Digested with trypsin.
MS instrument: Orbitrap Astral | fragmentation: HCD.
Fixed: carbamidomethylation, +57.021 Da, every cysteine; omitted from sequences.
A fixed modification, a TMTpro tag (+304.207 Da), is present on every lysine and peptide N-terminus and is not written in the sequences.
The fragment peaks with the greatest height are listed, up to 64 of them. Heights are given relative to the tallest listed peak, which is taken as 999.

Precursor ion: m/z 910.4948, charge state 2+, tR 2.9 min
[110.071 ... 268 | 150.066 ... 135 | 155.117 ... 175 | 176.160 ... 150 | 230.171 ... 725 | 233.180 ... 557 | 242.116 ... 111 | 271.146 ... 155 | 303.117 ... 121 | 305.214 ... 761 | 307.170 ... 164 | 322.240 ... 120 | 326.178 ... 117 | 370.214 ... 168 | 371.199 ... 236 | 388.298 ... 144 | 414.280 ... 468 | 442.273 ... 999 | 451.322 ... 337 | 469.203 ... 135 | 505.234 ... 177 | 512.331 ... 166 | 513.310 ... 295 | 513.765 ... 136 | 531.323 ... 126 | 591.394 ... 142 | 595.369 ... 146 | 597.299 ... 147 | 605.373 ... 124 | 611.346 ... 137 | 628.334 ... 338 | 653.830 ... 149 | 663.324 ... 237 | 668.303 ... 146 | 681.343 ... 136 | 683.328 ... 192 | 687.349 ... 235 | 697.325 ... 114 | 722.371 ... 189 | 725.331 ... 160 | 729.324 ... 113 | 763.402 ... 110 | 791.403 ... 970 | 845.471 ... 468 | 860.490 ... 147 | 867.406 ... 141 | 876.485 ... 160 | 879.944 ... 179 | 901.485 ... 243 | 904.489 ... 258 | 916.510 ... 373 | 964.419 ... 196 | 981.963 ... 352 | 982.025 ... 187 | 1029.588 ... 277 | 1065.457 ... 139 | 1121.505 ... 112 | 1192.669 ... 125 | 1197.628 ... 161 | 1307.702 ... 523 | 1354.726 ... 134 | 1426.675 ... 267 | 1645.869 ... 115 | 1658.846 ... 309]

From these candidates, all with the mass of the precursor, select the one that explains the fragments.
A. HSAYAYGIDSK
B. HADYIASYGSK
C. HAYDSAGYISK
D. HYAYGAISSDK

HADYIASYGSK, option B. b and y ion matches: 3 for A, 12 for B, 6 for C and 2 for D.

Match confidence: secure
Fragment matches:
442.273	b1
791.403	b4
305.214	intact tag
1307.702	y9
414.280	a1
845.471	y5
916.510	y6
628.334	b3
451.322	y1
513.310	b2
1029.588	y7
110.071	imm(H)
904.489	b5
901.485	precursor-H2O^2+
595.369	y3
681.343	y10-NH3^2+
1192.669	y8